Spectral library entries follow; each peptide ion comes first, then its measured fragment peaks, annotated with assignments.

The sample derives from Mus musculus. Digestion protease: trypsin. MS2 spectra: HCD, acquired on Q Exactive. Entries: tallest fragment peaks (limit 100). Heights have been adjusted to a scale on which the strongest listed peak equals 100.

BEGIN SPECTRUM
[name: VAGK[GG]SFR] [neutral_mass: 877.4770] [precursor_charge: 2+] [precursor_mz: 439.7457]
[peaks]
67.529 (4)
70.066 (11)
72.081 (100) (imm(V))
74.061 (4)
84.045 (1)
84.081 (22)
86.097 (6)
87.055 (7)
110.072 (3)
112.087 (1) (imm(R-NH3))
115.050 (5)
120.057 (1)
120.081 (2) (imm(F))
129.102 (6)
136.076 (3)
141.102 (4)
143.118 (44) (a2)
171.112 (22) (b2)
175.119 (9) (y1)
201.123 (1)
226.873 (1)
228.133 (2) (b3)
230.885 (4)
246.879 (4)
251.885 (1)
267.899 (4)
269.895 (19)
271.141 (1)
297.671 (4)
300.166 (1) (GK[GG] internal)
322.187 (3) (y2)
322.854 (7)
326.182 (13) (y4 2+)
333.191 (7)
340.827 (1)
340.865 (16)
343.876 (1)
345.871 (24)
354.692 (10) (y5 2+)
361.699 (6)
371.204 (2) (AGK[GG] internal)
382.723 (6)
390.210 (18) (y6 2+)
407.424 (2)
407.627 (2)
407.825 (2)
409.219 (15) (y3)
411.235 (5)
498.017 (1)
594.339 (1)
651.358 (7) (y4)
708.378 (41) (y5)
731.489 (2)
779.416 (22) (y6)
END SPECTRUM
Match confidence: almost certain, 99%

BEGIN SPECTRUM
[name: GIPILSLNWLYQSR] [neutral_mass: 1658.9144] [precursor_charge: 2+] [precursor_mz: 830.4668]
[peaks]
120.081 (37)
129.103 (22)
136.075 (44) (imm(Y))
143.118 (13) (a2)
159.092 (7) (imm(W))
175.119 (12) (y1)
183.149 (100) (IP-CO internal)
187.144 (8)
211.144 (64) (IP internal)
227.176 (8) (IL internal)
268.166 (15) (b3)
324.228 (26) (IPI internal)
381.249 (10) (b4)
393.247 (10)
411.259 (10) (PILS internal)
553.270 (31) (y4)
666.355 (13) (y5)
731.015 (9)
745.402 (24) (y12 2+)
852.441 (26) (y6)
966.484 (57) (y7)
1079.571 (27) (y8)
1166.603 (84) (y9)
1279.675 (79) (y10)
1280.697 (44)
END SPECTRUM
Match confidence: almost certain, 99%